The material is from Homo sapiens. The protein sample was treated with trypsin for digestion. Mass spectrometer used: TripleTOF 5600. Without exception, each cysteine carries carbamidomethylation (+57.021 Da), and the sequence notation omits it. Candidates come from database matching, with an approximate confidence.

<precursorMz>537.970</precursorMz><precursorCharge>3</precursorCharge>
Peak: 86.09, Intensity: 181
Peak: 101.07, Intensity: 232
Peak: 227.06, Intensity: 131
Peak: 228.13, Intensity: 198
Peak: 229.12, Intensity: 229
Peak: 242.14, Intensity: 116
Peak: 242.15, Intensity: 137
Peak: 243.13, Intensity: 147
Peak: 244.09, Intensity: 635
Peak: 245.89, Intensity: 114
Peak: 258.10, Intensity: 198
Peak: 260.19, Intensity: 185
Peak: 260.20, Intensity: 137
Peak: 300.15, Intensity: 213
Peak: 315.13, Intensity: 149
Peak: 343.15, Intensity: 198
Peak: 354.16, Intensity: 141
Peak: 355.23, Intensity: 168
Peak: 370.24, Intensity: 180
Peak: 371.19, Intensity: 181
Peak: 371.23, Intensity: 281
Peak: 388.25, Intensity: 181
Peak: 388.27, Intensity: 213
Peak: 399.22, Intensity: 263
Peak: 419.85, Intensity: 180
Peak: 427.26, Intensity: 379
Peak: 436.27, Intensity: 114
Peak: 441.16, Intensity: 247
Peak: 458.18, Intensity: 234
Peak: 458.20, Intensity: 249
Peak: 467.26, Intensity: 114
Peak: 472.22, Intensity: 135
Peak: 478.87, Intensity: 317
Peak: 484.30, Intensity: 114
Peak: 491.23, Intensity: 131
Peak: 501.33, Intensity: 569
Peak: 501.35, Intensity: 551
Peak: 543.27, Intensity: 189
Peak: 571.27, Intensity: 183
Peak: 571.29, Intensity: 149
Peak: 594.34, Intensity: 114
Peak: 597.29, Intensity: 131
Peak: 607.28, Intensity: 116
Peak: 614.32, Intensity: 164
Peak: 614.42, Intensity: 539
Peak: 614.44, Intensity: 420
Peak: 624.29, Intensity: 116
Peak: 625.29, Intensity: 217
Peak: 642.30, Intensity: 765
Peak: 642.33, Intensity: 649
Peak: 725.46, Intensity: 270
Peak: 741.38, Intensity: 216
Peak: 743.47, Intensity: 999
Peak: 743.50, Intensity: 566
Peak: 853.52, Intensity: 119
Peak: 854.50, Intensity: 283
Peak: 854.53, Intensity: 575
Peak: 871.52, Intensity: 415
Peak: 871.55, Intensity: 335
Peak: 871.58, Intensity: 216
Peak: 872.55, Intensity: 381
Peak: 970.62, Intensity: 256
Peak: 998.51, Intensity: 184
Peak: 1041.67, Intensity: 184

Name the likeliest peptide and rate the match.
DQVDIAVQELLQLK
Chance of being right: 99%

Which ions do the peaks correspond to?
y3 = 388.25, y4 = 501.33, y5 = 614.42, y6 = 743.47, y7 = 871.52, b2 = 244.09, b3 = 343.15, b4 = 458.18, b5 = 571.27, b6 = 642.30, y3-18 = 370.24, y3-17 = 371.23, y6-18 = 725.46, y7-18 = 853.52, y7-17 = 854.50, y7-18^2+ = 427.26, b2-17 = 227.06, b4-17 = 441.16, b6-18 = 624.29, b6-17 = 625.29, a5 = 543.27, int LLQ = 355.23, int QEL = 371.19

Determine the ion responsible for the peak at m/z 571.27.
Peak m/z 571.27 -> b5: the first 5 residues (DQVDI), charge 1+.

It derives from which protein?
Bifunctional glutamate/proline--tRNA ligase (EPRS1, P07814), residues 926 to 939.

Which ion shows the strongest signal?
The signal at m/z 743.47 corresponds to y6, namely the last 6 residues (ELLQLK), charge 1+.

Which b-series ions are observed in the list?
b2, b3, b4, b5 and b6.